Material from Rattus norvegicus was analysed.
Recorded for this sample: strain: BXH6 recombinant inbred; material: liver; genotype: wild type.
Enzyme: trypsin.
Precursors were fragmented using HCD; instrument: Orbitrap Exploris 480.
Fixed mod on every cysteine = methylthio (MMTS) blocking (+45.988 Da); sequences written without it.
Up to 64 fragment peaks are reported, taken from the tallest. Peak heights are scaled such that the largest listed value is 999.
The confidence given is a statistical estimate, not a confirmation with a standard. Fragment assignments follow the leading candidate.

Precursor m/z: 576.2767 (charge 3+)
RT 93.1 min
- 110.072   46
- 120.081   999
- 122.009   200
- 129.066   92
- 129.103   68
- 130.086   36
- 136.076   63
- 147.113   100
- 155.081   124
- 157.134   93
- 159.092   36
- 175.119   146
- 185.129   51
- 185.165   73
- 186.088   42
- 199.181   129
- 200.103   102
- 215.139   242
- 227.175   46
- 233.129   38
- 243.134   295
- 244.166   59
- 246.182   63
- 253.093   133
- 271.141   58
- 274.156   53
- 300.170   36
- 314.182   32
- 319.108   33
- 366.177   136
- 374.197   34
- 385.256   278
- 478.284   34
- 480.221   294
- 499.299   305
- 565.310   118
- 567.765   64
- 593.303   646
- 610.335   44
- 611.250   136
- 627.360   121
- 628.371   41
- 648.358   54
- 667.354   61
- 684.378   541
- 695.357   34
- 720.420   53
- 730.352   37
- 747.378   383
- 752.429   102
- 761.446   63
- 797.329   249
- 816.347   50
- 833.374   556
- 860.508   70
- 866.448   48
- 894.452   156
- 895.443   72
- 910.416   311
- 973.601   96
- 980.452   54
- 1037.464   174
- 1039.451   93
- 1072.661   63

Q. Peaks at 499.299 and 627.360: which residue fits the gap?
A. gap=128.061; residue=glutamine (Q); residue mass=128.059

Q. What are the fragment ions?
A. 175.119: y1, 385.256: y3, 499.299: y4, 627.360: y5, 314.182: y5²⁺, 684.378: y6, 833.374: y7, 980.452: y8, 1037.464: y9, 567.765: y10²⁺, 253.093: b2, 366.177: b3, 480.221: b4, 593.303: b5, 747.378: b7, 374.197: b7²⁺, 894.452: b8, 610.335: y5-NH3, 667.354: y6-NH3, 816.347: y7-NH3, 730.352: b7-NH3, 565.310: a5, 866.448: a8, 155.081: int. PG, 186.088: int. GQ, 110.072: imm(H), 120.081: imm(F)

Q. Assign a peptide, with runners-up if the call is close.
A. DHINLPGFCGQNPLR
Posterior probability: 99%

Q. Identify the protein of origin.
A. Purine nucleoside phosphorylase (Pnp, P85973), residues 134 to 148.